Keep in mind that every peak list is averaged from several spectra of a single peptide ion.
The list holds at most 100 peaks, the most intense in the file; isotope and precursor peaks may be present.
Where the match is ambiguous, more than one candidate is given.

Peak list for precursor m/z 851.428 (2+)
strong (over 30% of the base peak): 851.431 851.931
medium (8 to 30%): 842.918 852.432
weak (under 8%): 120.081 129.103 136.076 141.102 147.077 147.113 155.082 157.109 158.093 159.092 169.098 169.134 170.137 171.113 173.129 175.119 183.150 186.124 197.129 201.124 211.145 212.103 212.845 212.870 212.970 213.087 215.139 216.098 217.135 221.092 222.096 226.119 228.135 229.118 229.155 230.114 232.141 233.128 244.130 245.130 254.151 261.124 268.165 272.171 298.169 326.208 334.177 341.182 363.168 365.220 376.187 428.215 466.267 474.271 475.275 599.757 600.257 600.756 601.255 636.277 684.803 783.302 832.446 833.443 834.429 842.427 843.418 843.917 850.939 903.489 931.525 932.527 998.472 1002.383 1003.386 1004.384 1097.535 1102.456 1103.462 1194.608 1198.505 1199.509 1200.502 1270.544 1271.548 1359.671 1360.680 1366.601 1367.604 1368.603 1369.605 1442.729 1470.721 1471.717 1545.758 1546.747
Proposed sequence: RWYVVQAFSGFEGR
Estimated probability: 0.99
Protein: Transcription termination/antitermination protein NusG (nusG, P0AFG0)
Protein positions: 8-21
Identified fragments:
* 851.431 = p^2
* 851.931 = p^2 iso1
* 852.432 = p^2 iso2
* 842.918 = p-NH3^2
* 843.418 = p-NH3^2 iso1
* 232.141 = y2
* 175.119 = y1
* 1470.721 = b12
* 842.427 = p-H2O^2
* 1545.758 = y13
* 157.109 = y1-H2O
* 120.081 = immonium F
* 136.076 = immonium Y
* 1546.747 = y13 iso1
* 1471.717 = b12 iso1
* 843.917 = p-NH3^2 iso2
* 1359.671 = y12
* 363.168 = int. AFSG
* 1097.535 = y10
* 903.489 = b7
* 1194.608 = b10
* 998.472 = y9
* 158.093 = y1-NH3
* 1442.729 = a12
* 832.446 = b6
* 833.443 = b6 iso1
* 1360.680 = y12 iso1
* 159.092 = immonium W

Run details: Material from Escherichia coli was analysed. The technique used to fragment the peptides was HCD.